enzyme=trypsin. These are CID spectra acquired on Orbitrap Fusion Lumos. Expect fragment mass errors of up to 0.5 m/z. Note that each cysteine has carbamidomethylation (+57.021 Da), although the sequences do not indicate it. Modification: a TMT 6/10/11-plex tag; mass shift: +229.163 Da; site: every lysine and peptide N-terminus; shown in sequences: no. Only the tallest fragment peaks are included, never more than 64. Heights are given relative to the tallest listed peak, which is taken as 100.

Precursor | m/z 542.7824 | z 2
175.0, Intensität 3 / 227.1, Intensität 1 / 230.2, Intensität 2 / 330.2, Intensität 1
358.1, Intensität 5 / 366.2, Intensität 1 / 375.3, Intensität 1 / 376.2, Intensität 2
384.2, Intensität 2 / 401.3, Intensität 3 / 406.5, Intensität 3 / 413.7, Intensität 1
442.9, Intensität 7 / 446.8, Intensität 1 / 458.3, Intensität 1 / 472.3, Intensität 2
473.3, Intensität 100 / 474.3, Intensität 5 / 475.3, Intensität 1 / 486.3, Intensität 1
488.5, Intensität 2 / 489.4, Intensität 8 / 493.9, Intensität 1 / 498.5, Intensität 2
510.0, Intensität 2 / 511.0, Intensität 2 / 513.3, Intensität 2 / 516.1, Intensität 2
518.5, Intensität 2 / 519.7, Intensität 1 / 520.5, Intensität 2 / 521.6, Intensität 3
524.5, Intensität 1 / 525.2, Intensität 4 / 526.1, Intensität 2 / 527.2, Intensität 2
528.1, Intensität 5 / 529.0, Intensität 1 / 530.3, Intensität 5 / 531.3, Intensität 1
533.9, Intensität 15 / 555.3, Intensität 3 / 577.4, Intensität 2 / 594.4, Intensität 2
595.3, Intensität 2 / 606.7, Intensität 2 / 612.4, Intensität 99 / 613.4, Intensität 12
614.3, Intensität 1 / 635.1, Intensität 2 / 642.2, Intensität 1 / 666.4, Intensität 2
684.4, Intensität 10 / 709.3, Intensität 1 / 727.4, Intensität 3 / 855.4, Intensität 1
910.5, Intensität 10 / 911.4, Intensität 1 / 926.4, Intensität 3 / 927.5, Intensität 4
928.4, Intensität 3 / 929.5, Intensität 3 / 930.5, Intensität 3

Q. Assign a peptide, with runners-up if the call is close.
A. QDGPGPER (almost certain)

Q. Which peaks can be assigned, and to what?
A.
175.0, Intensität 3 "y1+" / 227.1, Intensität 1 "n/a" / 230.2, Intensität 2 "n/a" / 330.2, Intensität 1 "n/a"
358.1, Intensität 5 "b1+" / 366.2, Intensität 1 "n/a" / 375.3, Intensität 1 "n/a" / 376.2, Intensität 2 "n/a"
384.2, Intensität 2 "n/a" / 401.3, Intensität 3 "y3+" / 406.5, Intensität 3 "n/a" / 413.7, Intensität 1 "n/a"
442.9, Intensität 7 "n/a" / 446.8, Intensität 1 "n/a" / 458.3, Intensität 1 "n/a" / 472.3, Intensität 2 "n/a"
473.3, Intensität 100 "b2+" / 474.3, Intensität 5 "b2+ 13C" / 475.3, Intensität 1 "n/a" / 486.3, Intensität 1 "n/a"
488.5, Intensität 2 "n/a" / 489.4, Intensität 8 "n/a" / 493.9, Intensität 1 "n/a" / 498.5, Intensität 2 "n/a"
510.0, Intensität 2 "n/a" / 511.0, Intensität 2 "n/a" / 513.3, Intensität 2 "b3-NH3+" / 516.1, Intensität 2 "n/a"
518.5, Intensität 2 "n/a" / 519.7, Intensität 1 "n/a" / 520.5, Intensität 2 "n/a" / 521.6, Intensität 3 "n/a"
524.5, Intensität 1 "n/a" / 525.2, Intensität 4 "n/a" / 526.1, Intensität 2 "n/a" / 527.2, Intensität 2 "n/a"
528.1, Intensität 5 "n/a" / 529.0, Intensität 1 "n/a" / 530.3, Intensität 5 "b3+" / 531.3, Intensität 1 "b3+ 13C"
533.9, Intensität 15 "prec-H2O++" / 555.3, Intensität 3 "y5+" / 577.4, Intensität 2 "n/a" / 594.4, Intensität 2 "y6-H2O+"
595.3, Intensität 2 "y6-NH3+" / 606.7, Intensität 2 "n/a" / 612.4, Intensität 99 "y6+" / 613.4, Intensität 12 "y6+ 13C"
614.3, Intensität 1 "n/a" / 635.1, Intensität 2 "n/a" / 642.2, Intensität 1 "n/a" / 666.4, Intensität 2 "n/a"
684.4, Intensität 10 "b5+" / 709.3, Intensität 1 "n/a" / 727.4, Intensität 3 "y7+" / 855.4, Intensität 1 "n/a"
910.5, Intensität 10 "b7+" / 911.4, Intensität 1 "b7+ 13C" / 926.4, Intensität 3 "n/a" / 927.5, Intensität 4 "n/a"
928.4, Intensität 3 "n/a" / 929.5, Intensität 3 "n/a" / 930.5, Intensität 3 "n/a"